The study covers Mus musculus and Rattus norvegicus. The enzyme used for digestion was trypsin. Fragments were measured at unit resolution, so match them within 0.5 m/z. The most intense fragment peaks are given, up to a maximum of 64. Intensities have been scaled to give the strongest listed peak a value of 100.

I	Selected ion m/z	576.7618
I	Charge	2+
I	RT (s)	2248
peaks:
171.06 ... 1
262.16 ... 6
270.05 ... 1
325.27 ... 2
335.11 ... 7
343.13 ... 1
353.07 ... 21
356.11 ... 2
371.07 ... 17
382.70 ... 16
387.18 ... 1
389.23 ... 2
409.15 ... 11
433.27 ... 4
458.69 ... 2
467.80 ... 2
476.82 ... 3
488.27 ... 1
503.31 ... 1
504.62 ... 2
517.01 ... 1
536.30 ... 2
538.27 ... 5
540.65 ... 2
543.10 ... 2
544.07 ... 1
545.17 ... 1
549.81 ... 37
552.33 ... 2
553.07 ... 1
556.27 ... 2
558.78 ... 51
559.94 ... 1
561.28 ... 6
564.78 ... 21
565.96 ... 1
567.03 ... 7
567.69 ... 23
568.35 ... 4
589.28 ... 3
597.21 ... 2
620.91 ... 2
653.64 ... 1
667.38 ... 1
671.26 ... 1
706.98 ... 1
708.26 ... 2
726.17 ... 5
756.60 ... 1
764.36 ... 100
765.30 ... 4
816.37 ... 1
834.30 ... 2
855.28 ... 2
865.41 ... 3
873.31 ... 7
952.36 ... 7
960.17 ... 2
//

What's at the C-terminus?
Arginine (R).

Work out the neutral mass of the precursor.
M = (m/z − 1.00728) × 2 = 1151.509 Da.

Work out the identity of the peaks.
| m/z | ion |
|---|---|
| 262.16 | y2 +SR |
| 409.15 | y3 +F |
| 538.27 | y4 +E |
| 764.36 | y6 +PE |
| 382.70 | y6^2 |
| 865.41 | y7 +T |
| 433.27 | y7^2 |
| 952.36 | y8 +S |
| 476.82 | y8^2 |
| 389.23 | b4 |
| 325.27 | y5-H2O^2 |
| 371.07 | b4-H2O |
| 726.17 | b7-H2O |
| 873.31 | b8-H2O |
| 567.69 | precursor-H2O^2 |
| 765.30 | y6 13C |

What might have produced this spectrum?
{"EASTPEEFSR": "99%"}

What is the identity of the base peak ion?
The ion at m/z 764.36 is y6, corresponding to the last 6 residues (PEEFSR), charge 1+.

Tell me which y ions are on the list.
y2, y3, y4, y6, y7 and y8.

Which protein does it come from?
Citron rho-interacting kinase (Cit, E9PSL7, Rattus norvegicus), residues 1368 to 1377.